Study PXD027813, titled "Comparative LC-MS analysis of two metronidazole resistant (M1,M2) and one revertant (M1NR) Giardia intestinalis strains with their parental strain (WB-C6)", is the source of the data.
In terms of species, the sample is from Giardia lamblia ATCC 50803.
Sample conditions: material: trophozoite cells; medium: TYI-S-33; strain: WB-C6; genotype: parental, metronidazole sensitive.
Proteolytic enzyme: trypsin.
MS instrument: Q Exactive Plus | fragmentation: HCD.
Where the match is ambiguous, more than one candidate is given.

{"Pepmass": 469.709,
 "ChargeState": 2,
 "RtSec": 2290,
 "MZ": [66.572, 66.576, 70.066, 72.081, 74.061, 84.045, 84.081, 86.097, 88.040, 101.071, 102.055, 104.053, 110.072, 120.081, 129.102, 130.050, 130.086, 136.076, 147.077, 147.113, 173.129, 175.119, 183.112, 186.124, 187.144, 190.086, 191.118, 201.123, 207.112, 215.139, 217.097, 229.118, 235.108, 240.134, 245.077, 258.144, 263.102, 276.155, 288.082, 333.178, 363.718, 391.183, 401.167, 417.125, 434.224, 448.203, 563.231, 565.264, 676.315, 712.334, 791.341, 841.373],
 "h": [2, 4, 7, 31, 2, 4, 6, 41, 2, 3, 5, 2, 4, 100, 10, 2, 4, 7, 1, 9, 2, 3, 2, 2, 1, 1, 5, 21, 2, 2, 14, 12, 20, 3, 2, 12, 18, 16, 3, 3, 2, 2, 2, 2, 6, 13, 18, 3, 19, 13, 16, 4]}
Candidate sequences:
1. FDIDGDEK (0.99)
Intensity explained: 73%
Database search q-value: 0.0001
Neutral mass: 937.403 Da
Stretches of unproven order: none
Peaks accounted for:
m/z 84.05: imm. E-H2O
m/z 84.08: imm. K-NH3
m/z 86.10: imm. L/I
m/z 88.04: imm. D
m/z 102.06: imm. E
m/z 120.08: imm. F
m/z 129.10: y1-H2O
m/z 130.09: y1-NH3
m/z 147.11: y1
m/z 201.12: internal DI-CO
m/z 229.12: internal DI
m/z 235.11: a2
m/z 245.08: internal DE
m/z 258.14: y2-H2O
m/z 263.10: b2
m/z 276.16: y2
m/z 288.08: internal DGD
m/z 391.18: y3
m/z 401.17: internal DIDG
m/z 417.13: internal DGDE
m/z 448.20: y4
m/z 563.23: y5
m/z 676.32: y6
m/z 791.34: y7